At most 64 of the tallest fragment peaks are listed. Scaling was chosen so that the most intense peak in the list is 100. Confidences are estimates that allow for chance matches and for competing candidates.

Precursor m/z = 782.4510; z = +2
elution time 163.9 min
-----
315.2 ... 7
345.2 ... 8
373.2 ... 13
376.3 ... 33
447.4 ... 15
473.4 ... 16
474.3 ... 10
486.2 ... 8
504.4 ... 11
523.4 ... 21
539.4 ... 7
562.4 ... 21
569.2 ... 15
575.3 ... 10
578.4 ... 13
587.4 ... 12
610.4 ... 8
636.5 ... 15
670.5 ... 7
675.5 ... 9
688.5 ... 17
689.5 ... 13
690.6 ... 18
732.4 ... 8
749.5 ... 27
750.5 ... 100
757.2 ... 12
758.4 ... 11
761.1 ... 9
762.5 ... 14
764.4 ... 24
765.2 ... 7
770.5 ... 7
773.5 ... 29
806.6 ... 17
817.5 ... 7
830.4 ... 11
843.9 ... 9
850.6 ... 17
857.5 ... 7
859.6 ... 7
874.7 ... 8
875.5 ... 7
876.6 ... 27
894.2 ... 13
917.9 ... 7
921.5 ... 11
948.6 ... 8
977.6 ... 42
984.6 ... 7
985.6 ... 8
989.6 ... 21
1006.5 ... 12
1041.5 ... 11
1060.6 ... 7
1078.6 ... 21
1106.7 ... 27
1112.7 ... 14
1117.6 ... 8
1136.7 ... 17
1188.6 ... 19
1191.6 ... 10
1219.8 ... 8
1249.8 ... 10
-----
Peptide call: NSILFLNSLDAK[TMT6plex]
Confidence: 99%
Modified residues: a TMT 6/10/11-plex tag on K12
Chemical formula: C68[13C]4H119N16[15N]O21
Calculated mass: 1562.8871 Da
Precursor error: +0.2 ppm
Matched intensity: 30%
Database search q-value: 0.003
Protein's organism: Homo sapiens
Neutral mass: 1562.887 Da
Ion assignments: 376.3 y(1)+ +K[TMT6plex], 447.4 y(2)+ +A, 562.4 y(3)+ +D, 675.5 y(4)+ +L, 762.5 y(5)+ +S, 876.6 y(6)+ +N, 989.6 y(7)+ +L, 1136.7 y(8)+ +F, 1249.8 y(9)+ +L, 315.2 b(3)+ +NSI, 575.3 b(5)+ +LF, 688.5 b(6)+ +L, 1117.6 b(10)+, 1188.6 b(11)+ +A, 859.6 y(6)-NH3+, 670.5 b(6)-H2O+, 984.6 b(9)-H2O+, 985.6 b(9)-NH3+, 773.5 prec-H2O++

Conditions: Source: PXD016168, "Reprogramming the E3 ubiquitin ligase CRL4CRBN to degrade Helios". Sample from Homo sapiens. Sample conditions: run type: fraction series; strain: Jurkat; material: cells; health: T-cell acute lymphoblastic leukemia cell line; time: 4 hours; tmt channels: vehicle (DMSO) x3, ALV1 1 µM, ALV2 1 µM; fraction: 7. The digesting enzyme was trypsin. Mass spectrometer Orbitrap Fusion Lumos, fragmentation CID. Fragment masses are of low resolution, good to about 0.5 m/z.